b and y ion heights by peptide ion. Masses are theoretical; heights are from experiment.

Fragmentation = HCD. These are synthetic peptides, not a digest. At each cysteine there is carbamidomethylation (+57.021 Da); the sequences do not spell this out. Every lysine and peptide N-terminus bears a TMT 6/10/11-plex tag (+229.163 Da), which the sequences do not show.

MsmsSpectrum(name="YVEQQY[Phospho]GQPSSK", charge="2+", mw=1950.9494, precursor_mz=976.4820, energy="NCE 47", ms2=[
    (376.276, 220, "y1"),
    (393.234, 1000, "b1"),
    (463.308, 200, "y2"),
    (492.302, 400, "b2"),
    (550.340, 80, "y3"),
    (621.345, 370, "b3"),
    (647.393, 470, "y4"),
    (749.403, 190, "b4"),
    (832.473, 60, "y6"),
    (877.462, 100, "b5")
])

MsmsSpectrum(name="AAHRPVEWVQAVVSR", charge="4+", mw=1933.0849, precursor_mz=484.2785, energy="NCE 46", ms2=[
    (175.119, 380, "y1"),
    (255.155, 30, "b3^2+"),
    (262.151, 200, "y2"),
    (301.207, 120, "b1"),
    (333.206, 160, "b4^2+"),
    (361.219, 370, "y3"),
    (372.244, 150, "b2"),
    (381.732, 40, "b5^2+"),
    (431.266, 140, "b6^2+"),
    (460.288, 270, "y4"),
    (495.788, 1000, "b7^2+"),
    (509.303, 90, "b3"),
    (525.298, 20, "b12^3+"),
    (531.325, 400, "y5"),
    (558.321, 10, "b13^3+"),
    (588.827, 220, "b8^2+"),
    (638.362, 60, "b9^2+"),
    (659.383, 170, "y6"),
    (665.404, 40, "b4"),
    (702.391, 40, "b10^2+"),
    (990.568, 110, "b7"),
    (1176.648, 20, "b8")
])

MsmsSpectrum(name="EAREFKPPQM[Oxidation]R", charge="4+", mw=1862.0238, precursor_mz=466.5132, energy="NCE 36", ms2=[
    (175.119, 667, "y1"),
    (293.679, 500, "b3^2+"),
    (358.200, 167, "b4^2+"),
    (359.213, 1000, "b1"),
    (407.245, 1000, "b6^3+"),
    (430.250, 333, "b2"),
    (514.633, 500, "b9^3+")
])

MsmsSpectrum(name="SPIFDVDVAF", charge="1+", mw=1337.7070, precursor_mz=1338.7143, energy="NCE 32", ms2=[
    (317.202, 250, "b1"),
    (414.255, 10, "b2"),
    (527.339, 220, "b3"),
    (674.407, 160, "b4"),
    (789.434, 850, "b5"),
    (888.503, 180, "b6"),
    (1003.530, 1000, "b7"),
    (1022.519, 20, "y9"),
    (1102.598, 320, "b8"),
    (1173.635, 210, "b9")
])

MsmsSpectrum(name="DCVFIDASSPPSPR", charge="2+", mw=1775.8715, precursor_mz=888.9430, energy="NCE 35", ms2=[
    (175.119, 130, "y1"),
    (272.172, 260, "y2"),
    (345.197, 680, "b1"),
    (359.204, 30, "y3"),
    (456.257, 60, "y4"),
    (505.228, 580, "b2"),
    (553.309, 630, "y5"),
    (604.296, 550, "b3"),
    (640.341, 120, "y6"),
    (727.373, 90, "y7"),
    (751.365, 470, "b4"),
    (798.410, 1000, "y8"),
    (864.449, 210, "b5"),
    (913.437, 210, "y9"),
    (979.476, 490, "b6"),
    (1026.521, 110, "y10"),
    (1050.513, 100, "b7"),
    (1137.545, 90, "b8"),
    (1173.590, 210, "y11"),
    (1224.577, 90, "b9"),
    (1272.658, 60, "y12"),
    (1432.689, 100, "y13"),
    (1602.767, 20, "b13")
])

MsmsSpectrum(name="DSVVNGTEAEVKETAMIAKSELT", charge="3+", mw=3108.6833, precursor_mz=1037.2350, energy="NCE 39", ms2=[
    (345.197, 737, "b1"),
    (432.229, 807, "b2"),
    (531.298, 1000, "b3"),
    (630.366, 667, "b4"),
    (744.409, 316, "b5"),
    (801.430, 123, "b6"),
    (806.482, 175, "y5"),
    (844.467, 175, "b12^2+"),
    (877.519, 351, "y6"),
    (908.988, 158, "b13^2+"),
    (959.512, 175, "b14^2+"),
    (990.603, 140, "y7"),
    (995.031, 123, "b15^2+"),
    (1031.521, 544, "b8"),
    (1040.092, 140, "y15^2+"),
    (1060.551, 175, "b16^2+"),
    (1121.644, 158, "y8"),
    (1192.681, 158, "y9"),
    (1231.600, 246, "b10"),
    (1240.670, 158, "y19^2+"),
    (1330.669, 158, "b11")
])

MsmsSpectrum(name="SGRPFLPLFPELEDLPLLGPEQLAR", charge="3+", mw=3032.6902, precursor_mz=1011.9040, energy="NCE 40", ms2=[
    (175.119, 120, "y1"),
    (246.156, 40, "y2"),
    (265.666, 10, "b3^2+"),
    (317.202, 20, "b1"),
    (357.201, 20, "y6^2+"),
    (359.240, 30, "y3"),
    (374.224, 20, "b2"),
    (387.727, 40, "b5^2+"),
    (444.269, 80, "b6^2+"),
    (487.299, 140, "y4"),
    (492.795, 250, "b7^2+"),
    (530.325, 80, "b3"),
    (549.337, 320, "b8^2+"),
    (616.341, 20, "y5"),
    (622.871, 340, "b9^2+"),
    (671.398, 90, "b10^2+"),
    (713.394, 140, "y6"),
    (735.919, 370, "b11^2+"),
    (770.416, 470, "y7"),
    (774.446, 40, "b5"),
    (792.461, 80, "b12^2+"),
    (856.982, 110, "b13^2+"),
    (883.500, 290, "y8"),
    (887.530, 110, "b6"),
    (914.496, 580, "b14^2+"),
    (971.038, 50, "b15^2+"),
    (984.583, 20, "b7"),
    (996.584, 150, "y9"),
    (1019.564, 10, "b16^2+"),
    (1093.636, 1000, "y10"),
    (1097.667, 170, "b8"),
    (1206.720, 320, "y11"),
    (1244.735, 230, "b9"),
    (1321.747, 120, "y12"),
    (1450.790, 70, "y13"),
    (1470.831, 50, "b11"),
    (1563.874, 40, "y14"),
    (1692.917, 10, "y15"),
    (1789.969, 50, "y16"),
    (1827.984, 60, "b14")
])

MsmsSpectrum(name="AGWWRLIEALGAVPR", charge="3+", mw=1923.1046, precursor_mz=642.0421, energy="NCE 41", ms2=[
    (175.119, 370, "y1"),
    (272.172, 450, "y2"),
    (301.207, 140, "b1"),
    (358.229, 160, "b2"),
    (371.240, 60, "y3"),
    (442.277, 60, "y4"),
    (443.748, 350, "b5^2+"),
    (499.299, 420, "y5"),
    (500.290, 150, "b6^2+"),
    (544.308, 490, "b3"),
    (556.832, 80, "b7^2+"),
    (597.870, 40, "y11^2+"),
    (612.383, 240, "y6"),
    (621.353, 350, "b8^2+"),
    (656.872, 370, "b9^2+"),
    (683.420, 470, "y7"),
    (690.909, 60, "y12^2+"),
    (713.414, 180, "b10^2+"),
    (730.387, 130, "b4"),
    (741.925, 1000, "b11^2+"),
    (777.443, 550, "b12^2+"),
    (812.462, 620, "y8"),
    (826.977, 100, "b13^2+"),
    (886.489, 90, "b5"),
    (925.547, 230, "y9"),
    (1038.631, 240, "y10")
])

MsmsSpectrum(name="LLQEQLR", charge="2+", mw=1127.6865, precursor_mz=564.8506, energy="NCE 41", ms2=[
    (175.119, 1000, "y1"),
    (288.203, 120, "y2"),
    (343.254, 720, "b1"),
    (416.262, 330, "y3"),
    (456.338, 780, "b2"),
    (545.304, 100, "y4"),
    (584.397, 660, "b3"),
    (673.363, 140, "y5"),
    (713.440, 510, "b4"),
    (786.447, 310, "y6"),
    (841.498, 230, "b5")
])

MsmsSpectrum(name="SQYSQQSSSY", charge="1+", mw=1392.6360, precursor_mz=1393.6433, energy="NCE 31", ms2=[
    (317.202, 180, "b1"),
    (445.261, 560, "b2"),
    (571.236, 20, "y5"),
    (608.324, 670, "b3"),
    (695.356, 540, "b4"),
    (823.415, 780, "b5"),
    (951.473, 1000, "b6"),
    (1038.505, 520, "b7"),
    (1125.537, 390, "b8"),
    (1212.569, 300, "b9")
])

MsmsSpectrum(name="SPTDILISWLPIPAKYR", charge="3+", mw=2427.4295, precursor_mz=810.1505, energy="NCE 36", ms2=[
    (175.119, 60, "y1"),
    (317.202, 110, "b1"),
    (432.269, 90, "y5^2+"),
    (537.337, 310, "y7^2+"),
    (593.879, 50, "y8^2+"),
    (630.330, 270, "b4"),
    (730.435, 70, "y10^2+"),
    (743.414, 350, "b5"),
    (786.977, 40, "y11^2+"),
    (843.519, 20, "y12^2+"),
    (856.498, 340, "b6"),
    (863.530, 260, "y5"),
    (900.061, 20, "y13^2+"),
    (969.582, 140, "b7"),
    (976.614, 20, "y6"),
    (1056.614, 320, "b8"),
    (1073.667, 1000, "y7"),
    (1186.751, 120, "y8"),
    (1242.693, 30, "b9"),
    (1355.777, 50, "b10"),
    (1372.830, 50, "y9"),
    (1459.862, 90, "y10"),
    (1572.946, 30, "y11")
])

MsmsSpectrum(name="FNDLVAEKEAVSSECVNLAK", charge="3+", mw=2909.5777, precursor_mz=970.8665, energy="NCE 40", ms2=[
    (376.276, 920, "y1"),
    (377.239, 110, "b1"),
    (447.313, 350, "y2"),
    (491.282, 100, "b2"),
    (560.397, 200, "y3"),
    (606.308, 1000, "b3"),
    (674.440, 310, "y4"),
    (688.403, 120, "b8^2+"),
    (719.393, 310, "b4"),
    (752.924, 270, "b9^2+"),
    (788.443, 290, "b10^2+"),
    (818.461, 390, "b5"),
    (837.977, 160, "b11^2+"),
    (889.498, 220, "b6"),
    (933.539, 90, "y6"),
    (947.029, 60, "y13^2+"),
    (1018.541, 220, "b7"),
    (1047.069, 60, "y15^2+"),
    (1062.582, 70, "y7"),
    (1069.546, 80, "b15^2+"),
    (1149.614, 90, "y8"),
    (1153.146, 70, "y17^2+"),
    (1176.101, 120, "b17^2+"),
    (1236.646, 180, "y9"),
    (1335.714, 60, "y10")
])

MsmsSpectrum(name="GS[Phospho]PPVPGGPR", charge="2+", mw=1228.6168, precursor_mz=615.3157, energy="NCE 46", ms2=[
    (175.119, 410, "y1"),
    (242.137, 20, "y5^2+"),
    (272.172, 190, "y2"),
    (287.192, 1000, "b1"),
    (329.193, 100, "y3"),
    (386.215, 70, "y4"),
    (388.724, 30, "y8^2+"),
    (454.190, 120, "b2"),
    (483.267, 660, "y5"),
    (582.336, 50, "y6"),
    (679.389, 180, "y7"),
    (776.441, 690, "y8")
])